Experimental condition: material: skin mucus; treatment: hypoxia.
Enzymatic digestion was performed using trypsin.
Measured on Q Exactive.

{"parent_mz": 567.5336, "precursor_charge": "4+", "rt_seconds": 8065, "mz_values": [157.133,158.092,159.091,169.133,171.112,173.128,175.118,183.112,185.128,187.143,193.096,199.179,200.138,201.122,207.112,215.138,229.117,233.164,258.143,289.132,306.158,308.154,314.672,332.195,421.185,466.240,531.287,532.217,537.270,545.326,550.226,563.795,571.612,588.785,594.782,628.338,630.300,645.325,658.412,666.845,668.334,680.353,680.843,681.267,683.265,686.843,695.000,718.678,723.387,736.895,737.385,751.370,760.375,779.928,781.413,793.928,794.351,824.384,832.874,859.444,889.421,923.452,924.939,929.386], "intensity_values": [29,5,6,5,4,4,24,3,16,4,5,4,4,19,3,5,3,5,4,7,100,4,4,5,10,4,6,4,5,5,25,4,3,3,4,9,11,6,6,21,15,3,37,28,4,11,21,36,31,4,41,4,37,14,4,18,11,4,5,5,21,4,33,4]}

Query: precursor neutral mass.
2266.105 Da. Working: subtract the proton mass 1.00728 from the m/z, then multiply by 4.

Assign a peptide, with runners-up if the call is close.
IALEEERREYAILMEDMR
Chance of being right: 99%

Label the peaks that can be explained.
mz,ion
157.133,a2
158.092,y1-NH3
175.118,y1
185.128,b2
289.132,y2-NH3
306.158,y2
421.185,y3
532.217,y4-H2O
550.226,y4
563.795,b9^2+
645.325,b10^2+
680.843,b11^2+
681.267,y5
695.000,y16^3+
718.678,y17^3+
737.385,b12^2+
793.928,b13^2+
794.351,y6
859.444,b14^2+
889.421,y7-H2O